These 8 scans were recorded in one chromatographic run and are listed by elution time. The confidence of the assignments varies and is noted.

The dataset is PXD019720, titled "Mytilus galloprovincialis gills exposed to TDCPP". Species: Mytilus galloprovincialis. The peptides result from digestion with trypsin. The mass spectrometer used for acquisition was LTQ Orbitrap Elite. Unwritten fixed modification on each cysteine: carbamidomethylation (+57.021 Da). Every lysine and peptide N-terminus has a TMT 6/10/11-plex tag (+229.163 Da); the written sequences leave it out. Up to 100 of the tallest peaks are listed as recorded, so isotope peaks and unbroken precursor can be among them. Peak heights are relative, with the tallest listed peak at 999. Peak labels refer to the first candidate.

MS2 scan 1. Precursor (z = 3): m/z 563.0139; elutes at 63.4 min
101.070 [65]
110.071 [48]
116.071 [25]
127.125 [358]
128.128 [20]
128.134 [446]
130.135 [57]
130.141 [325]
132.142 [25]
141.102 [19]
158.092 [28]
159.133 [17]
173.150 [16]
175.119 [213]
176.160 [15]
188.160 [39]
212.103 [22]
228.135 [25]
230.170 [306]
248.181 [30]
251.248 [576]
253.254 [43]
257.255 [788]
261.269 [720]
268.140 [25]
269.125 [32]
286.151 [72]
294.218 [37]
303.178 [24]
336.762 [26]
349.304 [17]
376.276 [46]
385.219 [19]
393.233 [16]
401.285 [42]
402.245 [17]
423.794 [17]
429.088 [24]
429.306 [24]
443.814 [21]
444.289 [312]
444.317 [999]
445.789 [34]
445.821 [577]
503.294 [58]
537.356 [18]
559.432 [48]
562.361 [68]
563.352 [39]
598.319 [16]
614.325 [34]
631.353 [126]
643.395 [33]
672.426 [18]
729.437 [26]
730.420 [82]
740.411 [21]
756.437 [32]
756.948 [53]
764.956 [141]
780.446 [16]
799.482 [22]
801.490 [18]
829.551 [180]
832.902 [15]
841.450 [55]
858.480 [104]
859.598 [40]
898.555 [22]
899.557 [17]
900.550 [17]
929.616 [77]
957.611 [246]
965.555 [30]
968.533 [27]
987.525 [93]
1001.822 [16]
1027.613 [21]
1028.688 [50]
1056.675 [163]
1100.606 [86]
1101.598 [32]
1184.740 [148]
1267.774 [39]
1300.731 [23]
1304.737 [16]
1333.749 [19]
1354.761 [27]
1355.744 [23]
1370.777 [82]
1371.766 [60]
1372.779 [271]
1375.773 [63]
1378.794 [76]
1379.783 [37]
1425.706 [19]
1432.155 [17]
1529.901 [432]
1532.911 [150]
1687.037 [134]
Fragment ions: y1 +R (175.119), y2 +Q (303.178), y3 +V (402.245), y4 +T (503.294), y5 +Q (631.353), y6 +V (730.420), y7 +Q (858.480), y8 +E (987.525), y9 +L (1100.606), b1++ +K (294.218), b3 +LE (829.551), b4 +Q (957.611), b5 +V (1056.675), b6 +Q (1184.740), b7++ +T (643.395), y1-NH3 (158.092), y2-NH3 (286.151), y3-NH3 (385.219), y5-NH3 (614.325), y7-NH3 (841.450), b7-H2O (1267.774), a1 (559.432), a4 (929.616), a5 (1028.688), prec (1687.037), Q immonium (101.070), intact tag (230.170), reporter (127.125), reporter (128.128), reporter (128.134), reporter (130.135), reporter (130.141)
Peptide matches: {"KLEQVQTVQR": "99%"}
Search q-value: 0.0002 | Protein: Death domain-containing protein (MGAL_10B043264, A0A8B6DSC9) | Taxon: Mytilus galloprovincialis | Order not fixed by the main ion series: none

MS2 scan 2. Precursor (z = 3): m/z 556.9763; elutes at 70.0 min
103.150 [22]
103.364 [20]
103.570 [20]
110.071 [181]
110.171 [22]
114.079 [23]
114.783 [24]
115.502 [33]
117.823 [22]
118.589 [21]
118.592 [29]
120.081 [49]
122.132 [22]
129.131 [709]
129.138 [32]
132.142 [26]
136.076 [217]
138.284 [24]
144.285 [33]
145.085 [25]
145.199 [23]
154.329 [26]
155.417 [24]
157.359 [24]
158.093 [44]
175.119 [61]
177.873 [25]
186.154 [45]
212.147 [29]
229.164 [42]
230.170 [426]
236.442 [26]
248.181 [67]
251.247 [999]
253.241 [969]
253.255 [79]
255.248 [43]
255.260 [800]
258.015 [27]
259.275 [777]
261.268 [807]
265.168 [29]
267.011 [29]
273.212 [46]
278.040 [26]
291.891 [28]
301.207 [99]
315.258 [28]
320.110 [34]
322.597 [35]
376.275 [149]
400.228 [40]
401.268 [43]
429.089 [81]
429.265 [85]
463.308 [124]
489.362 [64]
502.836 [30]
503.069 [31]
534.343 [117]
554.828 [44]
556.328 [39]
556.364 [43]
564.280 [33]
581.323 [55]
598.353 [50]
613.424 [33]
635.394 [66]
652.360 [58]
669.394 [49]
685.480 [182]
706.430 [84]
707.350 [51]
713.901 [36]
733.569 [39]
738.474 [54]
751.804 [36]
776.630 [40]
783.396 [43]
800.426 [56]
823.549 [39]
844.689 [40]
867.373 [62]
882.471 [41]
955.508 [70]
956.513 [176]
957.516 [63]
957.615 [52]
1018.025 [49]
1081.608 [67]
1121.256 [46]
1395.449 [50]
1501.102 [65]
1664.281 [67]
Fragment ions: y1 +K (376.275), y2 +S (463.308), y3 +A (534.343), y4 +T (635.394), y5 +A (706.430), b3 +RPD (598.353), b4 +A (669.394), b5 +M (800.426), b3-NH3 (581.323), b4-NH3 (652.360), b5-NH3 (783.396), Y immonium (136.076), intact tag (230.170), reporter (129.131), reporter (129.138)
Peptide matches: {"RPDAMYATASK": "90%"}
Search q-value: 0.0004 | Protein: Metabotropic glutamate receptor 2/3 (MGAL_10B023815, A0A8B6FUF6) | Taxon: Mytilus galloprovincialis | Order not fixed by the main ion series: R1-D3

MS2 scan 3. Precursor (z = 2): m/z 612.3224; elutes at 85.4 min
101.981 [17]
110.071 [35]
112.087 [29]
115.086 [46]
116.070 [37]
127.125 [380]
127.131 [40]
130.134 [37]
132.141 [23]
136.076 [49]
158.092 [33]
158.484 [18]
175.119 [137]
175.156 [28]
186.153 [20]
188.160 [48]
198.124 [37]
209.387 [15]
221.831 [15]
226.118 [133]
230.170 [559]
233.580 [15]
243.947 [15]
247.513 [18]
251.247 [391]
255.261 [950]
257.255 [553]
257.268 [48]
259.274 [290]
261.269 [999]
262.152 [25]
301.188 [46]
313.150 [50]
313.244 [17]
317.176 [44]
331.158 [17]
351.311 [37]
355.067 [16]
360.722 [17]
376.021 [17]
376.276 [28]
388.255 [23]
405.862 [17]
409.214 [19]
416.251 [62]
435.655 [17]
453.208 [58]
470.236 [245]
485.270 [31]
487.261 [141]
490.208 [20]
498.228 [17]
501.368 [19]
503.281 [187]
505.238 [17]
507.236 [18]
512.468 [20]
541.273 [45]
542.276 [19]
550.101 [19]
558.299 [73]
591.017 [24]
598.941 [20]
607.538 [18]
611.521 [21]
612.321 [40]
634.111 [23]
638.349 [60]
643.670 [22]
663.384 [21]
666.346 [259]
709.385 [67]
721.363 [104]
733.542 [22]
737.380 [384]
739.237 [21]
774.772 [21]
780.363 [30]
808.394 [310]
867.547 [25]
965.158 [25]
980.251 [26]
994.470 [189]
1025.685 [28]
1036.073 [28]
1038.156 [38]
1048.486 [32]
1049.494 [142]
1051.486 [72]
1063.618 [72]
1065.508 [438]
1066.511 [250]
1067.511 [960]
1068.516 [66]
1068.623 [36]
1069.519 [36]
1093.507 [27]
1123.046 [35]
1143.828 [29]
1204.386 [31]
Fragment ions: y1 +R (175.119), y2 +S (262.152), y4 +PQ (487.261), y5 +A (558.299), y6 +Y (721.363), y7 +S (808.394), b1 +W (416.251), b2 +S (503.281), b3 +Y (666.346), b4 +A (737.380), y1-NH3 (158.092), y4-NH3 (470.236), y5-NH3 (541.273), b2-H2O (485.270), a1 (388.255), a3 (638.349), a4 (709.385), prec++ (612.321), int(PQS) (313.150), R-NH3 immonium (112.087), Y immonium (136.076), intact tag (230.170), reporter (127.125), reporter (127.131), reporter (130.134), y5-NH3 isotope (542.276)
Peptide matches: {"WSYAPQSR": "99%"}
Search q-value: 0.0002 | Order not fixed by the main ion series: P5-Q6

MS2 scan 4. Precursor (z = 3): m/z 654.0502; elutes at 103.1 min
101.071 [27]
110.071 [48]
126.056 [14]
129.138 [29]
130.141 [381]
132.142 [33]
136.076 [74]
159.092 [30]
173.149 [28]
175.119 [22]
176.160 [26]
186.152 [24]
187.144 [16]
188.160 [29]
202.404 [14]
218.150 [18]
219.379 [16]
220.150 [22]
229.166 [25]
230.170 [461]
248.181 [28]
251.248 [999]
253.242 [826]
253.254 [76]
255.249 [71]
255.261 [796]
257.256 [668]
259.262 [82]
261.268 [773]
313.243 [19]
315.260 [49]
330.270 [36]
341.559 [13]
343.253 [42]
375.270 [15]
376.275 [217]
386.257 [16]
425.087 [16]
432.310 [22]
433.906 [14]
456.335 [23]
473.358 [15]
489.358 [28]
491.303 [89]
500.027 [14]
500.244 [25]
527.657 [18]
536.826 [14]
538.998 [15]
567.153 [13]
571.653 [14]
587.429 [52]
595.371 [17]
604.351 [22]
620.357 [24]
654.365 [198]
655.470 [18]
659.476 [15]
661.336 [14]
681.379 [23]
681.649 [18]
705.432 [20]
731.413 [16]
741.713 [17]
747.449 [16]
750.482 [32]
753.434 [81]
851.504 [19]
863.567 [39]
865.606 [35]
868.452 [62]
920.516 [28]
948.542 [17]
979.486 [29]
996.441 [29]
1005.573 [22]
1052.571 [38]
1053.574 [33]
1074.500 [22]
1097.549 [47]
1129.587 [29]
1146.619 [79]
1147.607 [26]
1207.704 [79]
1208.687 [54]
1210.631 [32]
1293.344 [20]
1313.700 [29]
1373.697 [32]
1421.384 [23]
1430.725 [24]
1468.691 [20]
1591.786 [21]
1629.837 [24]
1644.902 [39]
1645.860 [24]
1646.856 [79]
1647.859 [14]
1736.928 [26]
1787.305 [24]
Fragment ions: y1 +K (376.275), y2 +D (491.303), y4 +VY (753.434), y5 +D (868.452), y7 +TQ (1097.549), y8 +L (1210.631), y9 +Y (1373.697), b1 +K (587.429), b2 +Y (750.482), b3 +L (863.567), b6 +TQD (1207.704), b6++ (604.351), y6-NH3 (979.486), Q immonium (101.071), Y immonium (136.076), reporter (129.138), reporter (130.141)
Peptide matches: {"KYLTQDVYDK": "80%", "KYITQDVYDK": "5%"}
Leucine and isoleucine cannot be told apart here.

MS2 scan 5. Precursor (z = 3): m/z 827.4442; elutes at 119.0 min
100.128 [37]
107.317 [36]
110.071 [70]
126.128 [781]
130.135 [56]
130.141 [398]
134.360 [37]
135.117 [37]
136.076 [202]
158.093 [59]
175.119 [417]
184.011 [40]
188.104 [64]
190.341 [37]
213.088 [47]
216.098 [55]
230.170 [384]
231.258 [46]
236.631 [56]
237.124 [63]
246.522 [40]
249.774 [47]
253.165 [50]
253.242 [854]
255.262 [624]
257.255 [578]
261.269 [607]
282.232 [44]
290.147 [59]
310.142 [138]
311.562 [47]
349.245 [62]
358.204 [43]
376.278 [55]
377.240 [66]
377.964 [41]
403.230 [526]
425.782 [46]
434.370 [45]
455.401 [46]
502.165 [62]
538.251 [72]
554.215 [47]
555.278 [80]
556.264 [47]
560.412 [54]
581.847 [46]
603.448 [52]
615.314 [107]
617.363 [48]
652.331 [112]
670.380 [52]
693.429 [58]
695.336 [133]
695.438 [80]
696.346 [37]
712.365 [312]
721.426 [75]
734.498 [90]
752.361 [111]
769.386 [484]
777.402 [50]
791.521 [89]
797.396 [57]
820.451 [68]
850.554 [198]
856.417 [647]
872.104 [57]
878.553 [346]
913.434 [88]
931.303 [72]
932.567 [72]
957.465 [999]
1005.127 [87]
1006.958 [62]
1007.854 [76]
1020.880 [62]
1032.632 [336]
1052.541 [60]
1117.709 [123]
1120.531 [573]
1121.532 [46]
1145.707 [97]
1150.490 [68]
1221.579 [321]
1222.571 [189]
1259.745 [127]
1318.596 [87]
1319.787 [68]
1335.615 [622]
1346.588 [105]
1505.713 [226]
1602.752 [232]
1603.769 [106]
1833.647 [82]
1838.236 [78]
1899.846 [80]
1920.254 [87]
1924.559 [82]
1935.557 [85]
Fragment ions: y1 +R (175.119), y2 +D (290.147), y3 +L (403.230), y5 +PD (615.314), y6 +P (712.365), y7 +G (769.386), y8 +S (856.417), y9 +T (957.465), y10 +Y (1120.531), y11 +T (1221.579), y12 +N (1335.615), y14 +GI (1505.713), y18++ (1052.541), b1 +F (377.240), b2 +K (734.498), b3 +G (791.521), b4 +S (878.553), b6 +PG (1032.632), b7 +I (1145.707), b8 +N (1259.745), y1-NH3 (158.093), y6-NH3 (695.336), y7-NH3 (752.361), y12-NH3 (1318.596), a1 (349.245), a4 (850.554), a7 (1117.709), int(NT-CO) (188.104), int(PD) (213.088), int(NT) (216.098), int(PPD) (310.142), int(PPDLD) (538.251), Y immonium (136.076), intact tag (230.170), reporter (126.128), reporter (130.135), reporter (130.141), y6-NH3 isotope (696.346), y10 isotope (1121.532)
Peptide matches: {"FKGSPGINTYTSGPPDLDR": "99%"}
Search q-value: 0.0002 | Protein: Transportin-3 (MGAL_10B075461, A0A8B6E227) | Taxon: Mytilus galloprovincialis | Order not fixed by the main ion series: P15-D16

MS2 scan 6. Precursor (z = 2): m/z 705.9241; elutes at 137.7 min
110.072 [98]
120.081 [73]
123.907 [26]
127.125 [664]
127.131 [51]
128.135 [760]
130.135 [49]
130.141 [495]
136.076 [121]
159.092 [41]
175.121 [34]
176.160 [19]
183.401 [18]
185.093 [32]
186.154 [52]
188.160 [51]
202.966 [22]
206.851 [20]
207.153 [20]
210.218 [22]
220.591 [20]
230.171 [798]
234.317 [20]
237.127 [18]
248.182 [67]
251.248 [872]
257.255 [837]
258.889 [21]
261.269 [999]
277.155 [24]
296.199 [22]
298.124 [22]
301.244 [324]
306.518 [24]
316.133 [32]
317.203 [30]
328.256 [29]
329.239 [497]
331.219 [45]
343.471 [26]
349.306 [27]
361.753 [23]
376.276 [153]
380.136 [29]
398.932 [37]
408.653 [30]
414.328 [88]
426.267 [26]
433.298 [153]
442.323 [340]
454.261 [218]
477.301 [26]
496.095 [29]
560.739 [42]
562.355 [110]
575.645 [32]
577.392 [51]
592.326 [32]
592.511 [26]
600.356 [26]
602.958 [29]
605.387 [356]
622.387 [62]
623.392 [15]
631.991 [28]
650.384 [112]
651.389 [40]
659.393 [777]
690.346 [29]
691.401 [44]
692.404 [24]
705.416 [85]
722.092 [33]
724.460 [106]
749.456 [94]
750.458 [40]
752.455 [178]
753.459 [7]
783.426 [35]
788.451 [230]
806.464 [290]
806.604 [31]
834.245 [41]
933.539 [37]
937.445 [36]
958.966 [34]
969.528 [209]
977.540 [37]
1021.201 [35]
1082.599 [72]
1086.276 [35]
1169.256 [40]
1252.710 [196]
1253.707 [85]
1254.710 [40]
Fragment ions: y1 +K (376.276), y2 +G (433.298), y4 +PE (659.393), y5 +F (806.464), y6 +Y (969.528), b1 +V (329.239), b2 +I (442.323), b3 +Y (605.387), b4 +F (752.455), y5-H2O (788.451), a1 (301.244), a2 (414.328), a3 (577.392), a4 (724.460), F immonium (120.081), Y immonium (136.076), intact tag (230.171), reporter (127.125), reporter (127.131), reporter (128.135), reporter (130.135), reporter (130.141), b4 isotope (753.459)
Peptide matches: {"VIYFPEGK": "99%"}
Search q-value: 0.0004 | Order not fixed by the main ion series: P5-E6

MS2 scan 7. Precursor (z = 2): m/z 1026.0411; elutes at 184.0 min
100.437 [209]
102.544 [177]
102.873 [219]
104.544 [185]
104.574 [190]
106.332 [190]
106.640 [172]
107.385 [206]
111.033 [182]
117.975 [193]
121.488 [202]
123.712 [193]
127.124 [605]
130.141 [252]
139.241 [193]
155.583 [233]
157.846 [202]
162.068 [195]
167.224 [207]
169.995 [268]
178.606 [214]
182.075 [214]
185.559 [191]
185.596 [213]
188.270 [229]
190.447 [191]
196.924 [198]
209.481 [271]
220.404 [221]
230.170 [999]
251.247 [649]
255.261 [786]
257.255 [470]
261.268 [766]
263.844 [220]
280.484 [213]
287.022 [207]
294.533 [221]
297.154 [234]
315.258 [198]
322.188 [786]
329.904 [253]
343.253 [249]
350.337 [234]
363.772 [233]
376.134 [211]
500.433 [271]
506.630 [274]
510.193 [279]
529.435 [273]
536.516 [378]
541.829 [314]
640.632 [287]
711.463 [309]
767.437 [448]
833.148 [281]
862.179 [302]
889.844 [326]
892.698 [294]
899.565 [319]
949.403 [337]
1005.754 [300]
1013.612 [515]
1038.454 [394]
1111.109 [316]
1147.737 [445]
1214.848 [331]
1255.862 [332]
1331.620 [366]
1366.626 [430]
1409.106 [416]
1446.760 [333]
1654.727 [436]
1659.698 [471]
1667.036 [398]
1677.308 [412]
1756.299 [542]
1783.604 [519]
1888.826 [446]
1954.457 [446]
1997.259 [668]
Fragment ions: y2 +FR (322.188), y9 (1038.454), y12 +ITN (1366.626), b1 +I (343.253), b6 (899.565), b7 +N (1013.612), a1 (315.258), intact tag (230.170), reporter (127.124), reporter (130.141)
Peptide matches: {"IQLTITNPFNEGGDFR": "90%"}
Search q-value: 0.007 | Protein: Calponin-homology (CH) domain-containing protein (MGAL_10B049291, A0A8B6DES3) | Taxon: Mytilus galloprovincialis | Order not fixed by the main ion series: Q2-T4, I5-T6, P8-D14, F15-R16

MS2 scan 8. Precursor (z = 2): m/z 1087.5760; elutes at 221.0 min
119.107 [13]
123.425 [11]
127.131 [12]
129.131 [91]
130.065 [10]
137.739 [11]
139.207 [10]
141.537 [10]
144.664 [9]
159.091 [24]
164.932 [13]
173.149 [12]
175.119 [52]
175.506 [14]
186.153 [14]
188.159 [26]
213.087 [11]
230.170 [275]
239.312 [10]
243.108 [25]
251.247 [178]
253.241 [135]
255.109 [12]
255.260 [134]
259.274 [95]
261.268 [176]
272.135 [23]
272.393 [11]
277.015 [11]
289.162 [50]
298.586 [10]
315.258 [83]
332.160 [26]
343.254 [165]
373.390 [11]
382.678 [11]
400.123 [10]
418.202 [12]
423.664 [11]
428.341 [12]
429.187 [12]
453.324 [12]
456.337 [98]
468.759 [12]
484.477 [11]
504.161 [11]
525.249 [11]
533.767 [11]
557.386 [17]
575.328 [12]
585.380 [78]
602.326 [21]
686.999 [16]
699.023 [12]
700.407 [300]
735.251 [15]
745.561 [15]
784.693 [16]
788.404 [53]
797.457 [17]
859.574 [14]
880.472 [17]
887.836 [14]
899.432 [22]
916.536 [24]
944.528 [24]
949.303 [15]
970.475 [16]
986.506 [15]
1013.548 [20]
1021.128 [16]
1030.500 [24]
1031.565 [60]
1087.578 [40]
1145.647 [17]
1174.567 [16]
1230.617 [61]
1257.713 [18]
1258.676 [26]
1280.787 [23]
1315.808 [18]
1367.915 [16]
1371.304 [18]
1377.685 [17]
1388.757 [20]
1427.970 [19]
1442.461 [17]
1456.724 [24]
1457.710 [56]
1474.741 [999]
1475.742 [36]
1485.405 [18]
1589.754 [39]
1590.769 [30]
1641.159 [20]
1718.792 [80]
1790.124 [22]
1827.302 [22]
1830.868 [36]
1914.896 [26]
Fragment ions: y1 +R (175.119), y2 +N (289.162), y3 +E (418.202), y5 +LA (602.326), y6 +W (788.404), y8 +NQ (1030.500), y10 +SL (1230.617), y11 +F (1377.685), y12 +P (1474.741), y13 +D (1589.754), y14 +E (1718.792), b1 +L (343.254), b2 +L (456.337), b3 +E (585.380), b4 +D (700.407), b5 +P (797.457), b6 +F (944.528), b7 +S (1031.565), b9 +LN (1258.676), y2-NH3 (272.135), y7-NH3 (899.432), y12-H2O (1456.724), y12-NH3 (1457.710), b7-H2O (1013.548), a1 (315.258), a2 (428.341), a3 (557.386), a6 (916.536), prec++ (1087.578), int(DP) (213.087), int(NQ) (243.108), int(PFS) (332.160), int(NQW) (429.187), W immonium (159.091), intact tag (230.170), reporter (127.131), reporter (129.131), y12 isotope (1475.742), y13 isotope (1590.769)
Peptide matches: {"LLEDPFSLNQWLAENR": "99%"}
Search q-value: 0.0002 | Protein: 3-hydroxyanthranilate 3,4-dioxygenase (MGAL_10B064668, A0A8B6H4A0) | Taxon: Mytilus galloprovincialis | Order not fixed by the main ion series: L12-A13